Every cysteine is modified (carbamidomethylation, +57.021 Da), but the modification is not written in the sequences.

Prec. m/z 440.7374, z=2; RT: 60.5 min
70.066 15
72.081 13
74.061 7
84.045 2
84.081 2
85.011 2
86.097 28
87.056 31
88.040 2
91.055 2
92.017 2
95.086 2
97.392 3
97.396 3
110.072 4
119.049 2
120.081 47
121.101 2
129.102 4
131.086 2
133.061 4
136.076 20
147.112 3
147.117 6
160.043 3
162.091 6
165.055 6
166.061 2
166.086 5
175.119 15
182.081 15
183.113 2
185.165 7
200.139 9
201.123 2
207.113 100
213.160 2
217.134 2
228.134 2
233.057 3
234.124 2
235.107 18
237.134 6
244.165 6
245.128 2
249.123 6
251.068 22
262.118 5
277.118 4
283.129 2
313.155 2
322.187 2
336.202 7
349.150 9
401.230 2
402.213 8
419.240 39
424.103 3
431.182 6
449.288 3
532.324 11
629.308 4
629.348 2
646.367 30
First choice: SFNIPFR [almost certain, 98%]
PTMs: none
Molecular formula: C42H61N11O10
Calculated mass: 879.4603 Da
Share of listed intensity explained: 64%
Cleavages seen: 5 of 6
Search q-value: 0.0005
Protein: NADP-dependent oxidoreductase domain-containing protein (PLOB_00034679, A0ABN8P1L6)
Location: 287-293
Species: Porites lobata
Specificity: one end was not made by the enzyme
Order taken from the database: S1-F2
Fragment assignments:
y1	175.12
y2	322.19
y3	419.24
y4	532.32
y5	646.37
b2	235.11
b3	349.15
y3-H2O	401.23
y3-NH3	402.21
a2	207.11
internal NI-CO	200.14
internal PF-CO	217.13
internal NI	228.13
internal FN-CO	234.12
internal PF	245.13
internal FN	262.12
Imm-P	70.07
Imm-L/I	86.10
Imm-N	87.06
Imm-F	120.08

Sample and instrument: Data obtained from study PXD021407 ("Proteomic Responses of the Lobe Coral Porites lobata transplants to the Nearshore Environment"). Organism(s): Porites lobata. The sample: material: coral fragment; extract: host S9 post-mitochondrial protein fraction, tryptic digest. enzyme=trypsin. MS instrument: Q Exactive | fragmentation: HCD.